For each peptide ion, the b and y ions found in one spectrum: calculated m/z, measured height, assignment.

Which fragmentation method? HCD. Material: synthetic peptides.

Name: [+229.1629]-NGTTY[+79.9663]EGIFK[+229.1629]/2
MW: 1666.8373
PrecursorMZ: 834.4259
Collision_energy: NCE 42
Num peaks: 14
344.21 500 b(1)
376.28 999 y(1)
401.23 270 b(2)
502.28 240 b(3)
523.34 549 y(2)
603.33 180 b(4)
636.43 90 y(3)
693.45 260 y(4)
822.49 90 y(5)
846.36 20 b(5)
975.40 70 b(6)
1032.42 70 b(7)
1065.52 70 y(6)
1145.51 40 b(8)

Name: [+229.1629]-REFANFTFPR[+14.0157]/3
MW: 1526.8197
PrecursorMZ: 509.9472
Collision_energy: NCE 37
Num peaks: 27
189.13 410 y(1)
193.64 110 b(1)++
217.13 40 y(3)++
258.16 220 b(2)++
286.19 410 y(2)
331.69 130 b(3)++
367.21 80 b(4)++
386.27 30 b(1)
424.23 500 b(5)++
433.26 559 y(3)
497.77 230 b(6)++
515.31 30 b(2)
534.30 999 y(4)
548.29 460 b(7)++
621.83 210 b(8)++
662.38 40 b(3)
670.35 20 b(9)++
681.37 340 y(5)
733.42 70 b(4)
795.41 180 y(6)
847.46 150 b(5)
866.45 70 y(7)
994.53 30 b(6)
1013.52 60 y(8)
1095.58 50 b(7)
1142.56 30 y(9)
1242.65 30 b(8)

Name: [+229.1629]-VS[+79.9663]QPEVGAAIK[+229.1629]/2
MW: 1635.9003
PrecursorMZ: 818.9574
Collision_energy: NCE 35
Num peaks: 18
329.24 669 b(1)
376.28 999 y(1)
489.36 410 y(2)
496.24 90 b(2)
507.31 40 y(8)++
560.40 330 y(3)
624.30 60 b(3)
631.43 140 y(4)
688.46 569 y(5)
787.52 240 y(6)
850.39 50 b(5)
916.57 60 y(7)
949.46 30 b(6)
1006.48 20 b(7)
1013.62 719 y(8)
1077.52 20 b(8)
1141.68 80 y(9)
1148.56 30 b(9)

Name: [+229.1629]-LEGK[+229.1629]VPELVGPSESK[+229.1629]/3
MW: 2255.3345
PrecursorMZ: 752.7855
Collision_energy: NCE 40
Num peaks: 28
343.25 170 b(1)
376.28 210 y(1)
388.72 50 y(5)++
443.79 330 b(4)++
463.31 400 y(2)
472.30 180 b(2)
493.33 340 b(5)++
529.32 60 b(3)
541.85 40 b(6)++
606.37 999 b(7)++
662.92 360 b(8)++
679.38 200 y(4)
712.45 140 b(9)++
740.96 80 b(10)++
776.44 330 y(5)
833.46 699 y(6)
886.58 210 b(4)
893.03 30 y(13)++
897.52 10 b(13)++
932.53 200 y(7)
985.64 150 b(5)
1045.61 90 y(8)
1174.65 20 y(9)
1211.74 80 b(7)
1271.70 200 y(10)
1324.82 50 b(8)
1370.77 20 y(11)
1423.89 20 b(9)

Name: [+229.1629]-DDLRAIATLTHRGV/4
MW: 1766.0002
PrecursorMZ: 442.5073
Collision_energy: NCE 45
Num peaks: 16
118.09 20 y(1)
234.64 190 y(4)++
285.16 30 y(5)++
331.21 250 y(3)
345.20 270 b(1)
365.21 569 b(4)++
400.73 390 b(5)++
457.27 370 b(6)++
460.22 999 b(2)
468.27 460 y(4)
492.79 170 b(7)++
543.31 110 b(8)++
569.32 549 y(5)
573.31 100 b(3)
682.40 80 y(6)
854.48 30 y(8)

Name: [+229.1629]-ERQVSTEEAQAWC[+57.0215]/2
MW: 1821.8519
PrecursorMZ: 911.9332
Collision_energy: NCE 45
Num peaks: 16
179.05 869 y(1)
359.21 300 b(1)
365.13 170 y(2)
465.76 160 b(6)++
515.31 330 b(2)
530.29 779 b(7)++
594.81 999 b(8)++
630.33 200 b(9)++
643.37 80 b(3)
694.35 100 b(10)++
742.44 50 b(4)
829.47 40 b(5)
930.52 60 b(6)
1059.56 280 b(7)
1188.61 270 b(8)
1259.64 50 b(9)

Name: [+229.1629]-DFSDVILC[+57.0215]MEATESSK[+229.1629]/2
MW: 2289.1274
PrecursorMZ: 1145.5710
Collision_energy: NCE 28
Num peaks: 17
345.20 380 b(1)
376.28 340 y(1)
492.27 260 b(2)
550.34 380 y(3)
694.32 919 b(4)
793.39 559 b(5)
851.47 500 y(6)
906.48 999 b(6)
980.51 290 y(7)
1019.56 629 b(7)
1111.55 340 y(8)
1179.59 260 b(8)
1271.58 649 y(9)
1384.66 799 y(10)
1439.67 280 b(10)
1497.75 400 y(11)
1596.82 370 y(12)

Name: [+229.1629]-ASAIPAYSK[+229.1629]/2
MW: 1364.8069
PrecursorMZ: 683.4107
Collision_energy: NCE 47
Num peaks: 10
301.21 400 b(1)
376.28 190 y(1)
388.24 999 b(2)
459.28 919 b(3)
463.31 190 y(2)
572.36 180 b(4)
626.37 80 y(3)
697.41 40 y(4)
740.45 10 b(6)
794.46 100 y(5)

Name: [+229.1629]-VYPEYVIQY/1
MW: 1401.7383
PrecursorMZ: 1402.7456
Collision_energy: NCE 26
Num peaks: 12
310.14 10 y(2)
329.24 150 b(1)
492.30 480 b(2)
589.35 20 b(3)
685.36 10 y(5)
718.40 250 b(4)
881.46 490 b(5)
911.45 220 y(7)
980.53 999 b(6)
1074.51 210 y(8)
1093.61 879 b(7)
1221.67 599 b(8)

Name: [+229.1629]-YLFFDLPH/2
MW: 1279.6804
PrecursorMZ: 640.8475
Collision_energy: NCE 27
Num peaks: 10
156.08 150 y(1)
253.13 999 y(2)
366.21 130 y(3)
393.23 30 b(1)
481.24 20 y(4)
506.32 40 b(2)
653.39 80 b(3)
800.45 30 b(4)
915.48 569 b(5)
1028.57 599 b(6)

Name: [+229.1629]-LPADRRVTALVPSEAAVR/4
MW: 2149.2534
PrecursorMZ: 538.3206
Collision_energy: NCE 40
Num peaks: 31
175.12 629 y(1)
274.19 60 y(2)
313.53 70 b(6)+++
343.25 490 b(1)
345.22 150 y(3)
346.55 10 b(7)+++
365.20 290 y(7)++
380.23 220 b(8)+++
391.74 20 b(5)++
403.91 340 b(9)+++
416.26 589 y(4)
441.61 380 b(10)+++
469.79 40 b(6)++
474.63 100 b(11)+++
506.98 20 b(12)+++
508.97 40 y(14)+++
519.32 20 b(7)++
535.99 30 b(13)+++
545.30 320 y(5)
569.85 140 b(8)++
579.01 50 b(14)+++
602.69 10 b(15)+++
603.34 20 y(17)+++
605.37 470 b(9)++
626.37 390 b(4)
632.34 849 y(6)
661.91 390 b(10)++
729.39 999 y(7)
828.46 30 y(8)
868.01 20 b(14)++
904.51 10 y(17)++

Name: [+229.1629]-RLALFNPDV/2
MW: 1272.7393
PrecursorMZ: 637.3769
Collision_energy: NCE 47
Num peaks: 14
118.09 120 y(1)
233.11 450 y(2)
330.17 789 y(3)
342.24 559 b(4)++
386.27 999 b(1)
415.78 539 b(5)++
472.80 679 b(6)++
499.36 240 b(2)
521.32 90 b(7)++
570.39 889 b(3)
578.84 60 b(8)++
683.48 909 b(4)
830.54 410 b(5)
944.59 579 b(6)

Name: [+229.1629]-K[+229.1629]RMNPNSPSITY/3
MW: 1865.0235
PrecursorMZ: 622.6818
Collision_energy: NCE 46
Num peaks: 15
182.08 999 y(1)
283.13 440 y(2)
294.22 10 b(1)++
372.27 80 b(2)++
437.79 50 b(3)++
494.81 310 b(4)++
543.34 120 b(5)++
587.43 30 b(1)
600.36 559 b(6)++
643.87 340 b(7)++
692.40 140 b(8)++
735.92 220 b(9)++
743.53 20 b(2)
988.61 30 b(4)
1199.71 10 b(6)